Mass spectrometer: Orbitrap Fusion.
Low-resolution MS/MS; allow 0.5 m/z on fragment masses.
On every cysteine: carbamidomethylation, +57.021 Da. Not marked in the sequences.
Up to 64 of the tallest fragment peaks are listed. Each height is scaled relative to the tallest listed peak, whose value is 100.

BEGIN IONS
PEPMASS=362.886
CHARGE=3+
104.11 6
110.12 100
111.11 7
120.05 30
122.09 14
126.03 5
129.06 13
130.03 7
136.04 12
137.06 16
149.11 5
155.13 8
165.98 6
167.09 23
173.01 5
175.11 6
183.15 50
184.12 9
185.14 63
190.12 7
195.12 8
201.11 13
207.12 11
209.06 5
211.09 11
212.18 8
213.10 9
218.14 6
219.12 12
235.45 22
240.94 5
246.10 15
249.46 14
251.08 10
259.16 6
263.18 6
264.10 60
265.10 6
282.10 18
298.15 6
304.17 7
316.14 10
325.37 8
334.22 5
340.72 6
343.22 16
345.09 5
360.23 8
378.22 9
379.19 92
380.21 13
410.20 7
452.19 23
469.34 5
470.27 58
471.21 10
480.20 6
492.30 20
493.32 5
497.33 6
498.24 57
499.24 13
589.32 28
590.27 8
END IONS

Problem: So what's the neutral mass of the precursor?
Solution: The calculation (m/z − 1.00728) × 3 returns 1085.636 Da.

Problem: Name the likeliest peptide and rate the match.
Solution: R[Label:13C(6)15N(4)]PPHPLPPR[Label:13C(6)15N(4)]
Match confidence: confident

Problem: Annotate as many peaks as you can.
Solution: {"immonium H": 110.12, "y1-18 or b4^3": 167.09, "y1": 185.14, "y3^2": 190.12, "b2-18": 246.10, "b2": 264.10, "y2": 282.10, "b5^2": 298.15, "b3-18": 343.22, "y3": 379.19, "y3 isotope": 380.21, "b4-18": 480.20, "y4": 492.30, "y4 isotope": 493.32, "b4": 498.24, "b4 isotope": 499.24, "y5": 589.32, "y5 isotope": 590.27}

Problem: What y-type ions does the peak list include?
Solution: y1, y2, y3, y4 and y5.

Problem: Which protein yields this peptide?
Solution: Nucleoprotein TPR (TPR, P12270), residues 2076 to 2084.

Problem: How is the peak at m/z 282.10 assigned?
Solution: m/z 282.10 is y2: the last 2 residues (PR), charge 1+.

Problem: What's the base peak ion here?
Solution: m/z 110.12 is labelled immonium H, which refers to the immonium ion of histidine.